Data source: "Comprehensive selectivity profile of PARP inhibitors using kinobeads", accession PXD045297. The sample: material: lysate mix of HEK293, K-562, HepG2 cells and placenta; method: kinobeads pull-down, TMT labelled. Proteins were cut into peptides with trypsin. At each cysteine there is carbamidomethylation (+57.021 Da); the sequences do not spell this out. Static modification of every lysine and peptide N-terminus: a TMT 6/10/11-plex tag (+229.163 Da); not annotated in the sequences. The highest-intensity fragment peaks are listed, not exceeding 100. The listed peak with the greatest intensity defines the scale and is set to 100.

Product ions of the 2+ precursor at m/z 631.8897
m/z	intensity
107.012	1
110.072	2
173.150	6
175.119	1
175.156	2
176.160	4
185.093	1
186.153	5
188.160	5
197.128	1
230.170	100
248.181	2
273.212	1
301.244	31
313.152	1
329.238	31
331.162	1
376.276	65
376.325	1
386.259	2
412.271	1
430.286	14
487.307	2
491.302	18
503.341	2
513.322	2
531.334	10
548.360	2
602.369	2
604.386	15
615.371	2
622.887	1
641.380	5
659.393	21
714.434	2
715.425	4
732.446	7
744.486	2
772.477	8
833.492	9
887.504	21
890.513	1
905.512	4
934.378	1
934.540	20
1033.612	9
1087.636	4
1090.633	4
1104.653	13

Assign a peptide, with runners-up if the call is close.
* VTTQIDK - firm, 99%

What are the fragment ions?
intact tag 230.170, a1 301.244, int. TTQ-18 313.152, b1 329.238, int. TTQ 331.162, y1 376.276, b2-18 412.271, b2 430.286, y2 491.302, a3 503.341, b3-18 513.322, b3 531.334, y3 604.386, precursor-18^2 622.887, b4-18 641.380, b4 659.393, y4-18 714.434, y4-17 715.425, y4 732.446, a5 744.486, b5 772.477, y5 833.492, b6 887.504, y6 934.540

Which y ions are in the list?
y1, y2, y3, y4, y5 and y6.